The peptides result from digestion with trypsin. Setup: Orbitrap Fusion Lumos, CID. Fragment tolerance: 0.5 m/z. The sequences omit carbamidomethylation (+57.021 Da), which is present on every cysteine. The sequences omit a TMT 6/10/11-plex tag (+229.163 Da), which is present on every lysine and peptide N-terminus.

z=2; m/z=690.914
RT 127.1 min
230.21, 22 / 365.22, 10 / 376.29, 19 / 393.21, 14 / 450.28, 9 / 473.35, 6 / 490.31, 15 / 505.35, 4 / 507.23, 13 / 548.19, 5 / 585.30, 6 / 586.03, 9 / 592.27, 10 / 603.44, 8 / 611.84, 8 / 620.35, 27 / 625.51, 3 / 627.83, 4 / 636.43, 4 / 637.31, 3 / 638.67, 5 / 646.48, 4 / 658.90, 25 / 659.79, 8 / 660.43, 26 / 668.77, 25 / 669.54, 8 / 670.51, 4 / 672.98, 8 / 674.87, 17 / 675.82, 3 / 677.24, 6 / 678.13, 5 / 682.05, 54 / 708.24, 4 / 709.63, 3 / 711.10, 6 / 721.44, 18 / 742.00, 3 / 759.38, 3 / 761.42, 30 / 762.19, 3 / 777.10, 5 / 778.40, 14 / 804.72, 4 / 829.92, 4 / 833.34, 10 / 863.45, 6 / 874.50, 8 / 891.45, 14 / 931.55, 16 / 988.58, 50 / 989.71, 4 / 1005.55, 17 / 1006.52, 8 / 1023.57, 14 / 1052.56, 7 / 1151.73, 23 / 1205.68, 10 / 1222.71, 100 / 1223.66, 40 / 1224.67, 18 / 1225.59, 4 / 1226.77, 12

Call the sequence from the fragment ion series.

Precursor m/z 690.914, charge 2+, neutral mass 1379.813 Da.

Beginning at water plus a proton (19.018), read the y ions from the C-terminus:
y1 376.29: +357.27 = K(+229.16)
y2 490.31: +114.02 = N
y3 603.44: +113.13 = L/I
y4 660.43: +56.99 = G
y5 761.42: +100.99 = T
y6 874.50: +113.08 = L/I
y7 931.55: +57.05 = G
y8 988.58: +57.03 = G
MH+ exceeds the last y ion by 392.24, corresponding to Y with the terminal +229.16

b ions in order from the N-terminus, measured from a proton (1.007):
b1 393.21: +392.20 = Y with the terminal +229.16
b2 450.28: +57.07 = G
b3 507.23: +56.95 = G
b4 620.35: +113.12 = L/I
b5 721.44: +101.09 = T
b6 778.40: +56.96 = G
b7 891.45: +113.05 = L/I
b8 1005.55: +114.10 = N
Step from the final b ion to the whole peptide (MH+ - H2O): 357.26 = K(+229.16)

Answer: the peptide is YGGLTGLNK, with calculated mass 1379.818 Da. The ladders do not distinguish L from I.

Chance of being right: 99%
Peak identities:
a1+: 365.22
y1+: 376.29
b1+: 393.21
b2+: 450.28
y2-NH3+: 473.35
y2+: 490.31
b3+: 507.23
y3-H2O+: 585.30
y3+: 603.44
b4+: 620.35
y4+: 660.43
prec-H2O++: 682.05
b5+: 721.44
y5+: 761.42
b6+: 778.40
y6+: 874.50
b7+: 891.45
y7+: 931.55
y8+: 988.58
y8+ isotope: 989.71
b8+: 1005.55
b8+ isotope: 1006.52